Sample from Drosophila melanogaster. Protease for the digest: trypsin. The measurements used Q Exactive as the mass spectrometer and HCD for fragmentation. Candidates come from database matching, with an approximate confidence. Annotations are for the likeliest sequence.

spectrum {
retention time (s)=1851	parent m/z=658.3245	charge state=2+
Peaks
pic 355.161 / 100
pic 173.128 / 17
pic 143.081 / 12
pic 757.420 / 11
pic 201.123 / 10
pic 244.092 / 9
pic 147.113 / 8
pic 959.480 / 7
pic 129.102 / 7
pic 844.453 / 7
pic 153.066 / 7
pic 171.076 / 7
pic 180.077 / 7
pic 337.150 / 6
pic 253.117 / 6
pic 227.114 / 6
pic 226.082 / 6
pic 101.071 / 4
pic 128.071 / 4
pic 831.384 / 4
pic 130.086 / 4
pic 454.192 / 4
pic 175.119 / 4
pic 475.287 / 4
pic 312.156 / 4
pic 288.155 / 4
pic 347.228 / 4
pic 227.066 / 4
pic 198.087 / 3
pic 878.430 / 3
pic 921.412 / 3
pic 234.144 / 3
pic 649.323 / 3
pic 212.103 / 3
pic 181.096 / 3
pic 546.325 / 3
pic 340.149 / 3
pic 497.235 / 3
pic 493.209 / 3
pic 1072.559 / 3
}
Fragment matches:
147.113	y1
347.228	y3
475.287	y5
546.325	y6
757.420	y8
844.453	y9
959.480	y10
1072.559	y11
244.092	b2
129.102	y1-H2O
130.086	y1-NH3
226.082	b2-H2O
227.066	b2-NH3
340.149	b3-NH3
454.192	b4-H2O
101.071	a1
649.323	parent-H2O++
Best match: QDIDSPNAGATVK (90%)
Modified residues: none | Error: -5.4 ppm | Explained intensity: 29% | Cleavages seen: 8 of 12 | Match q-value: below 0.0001